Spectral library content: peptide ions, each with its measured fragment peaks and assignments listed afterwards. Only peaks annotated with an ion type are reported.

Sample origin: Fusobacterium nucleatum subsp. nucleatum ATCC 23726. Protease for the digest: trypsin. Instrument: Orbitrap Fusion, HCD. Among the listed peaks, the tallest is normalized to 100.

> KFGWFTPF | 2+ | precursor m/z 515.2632
120.081 18% immonium F
159.092 10% immonium W
166.086 3% y1+
171.113 2% internal-TP-CO
199.108 2% internal-TP
216.113 3% internal-GW-CO
244.109 12% internal-GW
248.176 2% a2+
249.124 3% internal-FT
263.139 100% y2+
333.193 3% b3+
334.156 2% internal-WF
364.188 3% y3+
391.177 13% internal-FGW
435.202 2% internal-WFT
491.277 5% a4+
492.226 4% internal-GWFT
519.273 4% b4+
538.246 3% internal-FGWF
638.347 4% a5+
648.326 3% b5-H2O+
666.342 5% b5+
739.393 5% a6+
749.380 7% b6-H2O+
767.389 6% b6+
Confidence: firm

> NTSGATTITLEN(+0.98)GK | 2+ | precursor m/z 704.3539
129.102 25% y1-H2O+
130.087 11% y1-NH3+
147.113 19% y1+
188.103 74% a2+
198.088 22% b2-H2O+
199.072 22% b2-NH3+
204.135 56% y2+
216.098 100% b2+
285.120 13% b3-H2O+
319.162 70% y3+
342.141 15% b4-H2O+
344.183 13% internal-TLE
430.194 27% y4-H2O+
448.204 43% y4+
561.288 33% y5+
644.325 14% y6-H2O+
662.336 76% y6+
775.420 29% y7+
876.467 29% y8+
977.514 30% y9+
1105.572 24% y11+
1192.604 25% y12+
Confidence: firm